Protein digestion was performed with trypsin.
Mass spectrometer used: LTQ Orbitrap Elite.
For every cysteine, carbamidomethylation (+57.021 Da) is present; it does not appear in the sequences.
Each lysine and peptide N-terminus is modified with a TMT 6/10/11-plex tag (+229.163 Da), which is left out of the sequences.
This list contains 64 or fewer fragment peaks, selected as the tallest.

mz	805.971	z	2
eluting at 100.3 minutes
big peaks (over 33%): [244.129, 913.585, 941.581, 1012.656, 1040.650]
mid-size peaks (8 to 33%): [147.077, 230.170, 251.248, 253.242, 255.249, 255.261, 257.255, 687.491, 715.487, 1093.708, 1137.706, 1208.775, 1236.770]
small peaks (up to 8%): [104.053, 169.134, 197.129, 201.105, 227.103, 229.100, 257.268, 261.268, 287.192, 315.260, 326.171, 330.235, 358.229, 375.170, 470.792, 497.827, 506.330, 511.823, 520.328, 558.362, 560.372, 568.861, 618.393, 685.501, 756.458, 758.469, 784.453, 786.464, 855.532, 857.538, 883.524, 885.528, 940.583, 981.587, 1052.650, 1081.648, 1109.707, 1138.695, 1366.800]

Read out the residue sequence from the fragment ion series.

Precursor at m/z 805.971 and 2+, hence neutral mass 1609.927 Da.

y series read C-terminus first; origin at water plus a proton (19.018):
y1 147.077: +128.059 = Q
y2 244.129: +97.052 = P
y3 375.170: +131.041 = M
How far from the last y ion to MH+? 1235.76 = a gap, not read here

b ions: N-terminus first, starting mass one proton (1.007):
b1 287.192: +286.185 = G with the terminal +229.16
b2 358.229: +71.037 = A
b3 715.487: +357.258 = K(+229.16)
b5 941.581: +226.094 = possibly E + P (order not shown)
b6 1040.650: +99.069 = V
b7 1137.706: +97.056 = P
b8 1236.770: +99.064 = V
From the end of the b ladder to the whole peptide (MH+, less water): 356.15 = a gap, not read here

Sequence with mass gaps: GAK{226.094}VPVMPQ.

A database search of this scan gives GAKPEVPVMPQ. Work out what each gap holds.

226.094 Da is PE, whose residues add up to 226.095.
The peptide's calculated mass is 1609.927 Da.

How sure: very strong
Explained peaks: 104.053: imm. M, 147.077: y1, 169.134: int VP-CO, 197.129: int VP, 201.105: int MP-CO, 227.103: y2-NH3, 229.100: int MP, 230.170: tag ion, 244.129: y2, 287.192: b1, 326.171: int PEV, 330.235: a2, 358.229: b2, 375.170: y3, 511.823: b6-H2O^2, 687.491: a3, 715.487: b3, 913.585: a5, 941.581: b5, 1012.656: a6, 1040.650: b6, 1109.707: a7, 1137.706: b7, 1208.775: a8, 1236.770: b8